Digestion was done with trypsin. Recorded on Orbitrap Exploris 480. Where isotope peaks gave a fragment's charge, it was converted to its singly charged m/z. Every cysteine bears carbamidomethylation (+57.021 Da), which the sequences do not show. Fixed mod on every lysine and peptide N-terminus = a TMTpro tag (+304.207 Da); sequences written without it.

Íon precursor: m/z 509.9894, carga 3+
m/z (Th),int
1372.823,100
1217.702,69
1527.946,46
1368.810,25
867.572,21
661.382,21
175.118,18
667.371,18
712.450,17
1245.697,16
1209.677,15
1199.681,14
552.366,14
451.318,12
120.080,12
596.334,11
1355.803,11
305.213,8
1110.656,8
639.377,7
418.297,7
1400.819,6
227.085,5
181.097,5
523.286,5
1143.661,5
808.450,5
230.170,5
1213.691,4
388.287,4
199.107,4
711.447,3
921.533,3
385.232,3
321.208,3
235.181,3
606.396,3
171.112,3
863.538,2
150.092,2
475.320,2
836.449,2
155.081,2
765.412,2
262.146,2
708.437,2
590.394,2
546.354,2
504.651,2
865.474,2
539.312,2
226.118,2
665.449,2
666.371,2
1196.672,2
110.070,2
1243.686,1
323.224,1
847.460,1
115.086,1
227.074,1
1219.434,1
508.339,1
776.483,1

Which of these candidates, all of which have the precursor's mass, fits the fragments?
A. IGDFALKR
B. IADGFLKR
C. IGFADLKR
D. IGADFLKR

Candidate D, IGADFLKR.

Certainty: 99%
Fragment assignments:
  1527.946 precursor
  867.572 y4
  661.382 b4
  175.118 y1
  120.080 imm F
  305.213 cleaved tag
  1110.656 y7
  418.297 b1
  808.450 b5
  921.533 b6
  475.320 b2
  590.394 y2-NH3
  546.354 b3